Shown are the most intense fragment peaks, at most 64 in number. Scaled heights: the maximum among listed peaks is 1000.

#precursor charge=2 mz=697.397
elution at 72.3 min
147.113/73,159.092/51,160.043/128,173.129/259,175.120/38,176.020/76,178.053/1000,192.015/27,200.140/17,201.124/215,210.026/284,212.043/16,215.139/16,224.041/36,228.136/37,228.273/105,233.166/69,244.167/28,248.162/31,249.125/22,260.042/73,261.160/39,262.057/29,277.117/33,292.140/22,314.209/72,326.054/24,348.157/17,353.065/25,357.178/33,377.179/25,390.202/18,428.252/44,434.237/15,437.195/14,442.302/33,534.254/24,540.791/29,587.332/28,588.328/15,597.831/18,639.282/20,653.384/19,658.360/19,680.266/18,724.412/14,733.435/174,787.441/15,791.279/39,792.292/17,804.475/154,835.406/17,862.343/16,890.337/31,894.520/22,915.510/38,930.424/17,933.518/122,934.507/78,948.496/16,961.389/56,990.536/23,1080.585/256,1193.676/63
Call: SLIFEAPH(+57.02)PVVK (moderate)
Fragment ions: {"147.113": "y1", "442.302": "y4", "733.435": "y6", "804.475": "y7", "933.518": "y8", "1080.585": "y9", "540.791": "y9++", "1193.676": "y10", "201.124": "b2", "314.209": "b3", "787.441": "y7-NH3", "915.510": "y8-H2O", "588.328": "y10-H2O++", "173.129": "a2", "348.157": "internal-FEA", "390.202": "internal-IFE", "587.332": "internal-PH(+57.02)PVV"}

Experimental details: The sample originates from Temnothorax nylanderi. Protease for the digest: trypsin. Fragmentation by HCD; spectra measured on Q Exactive HF.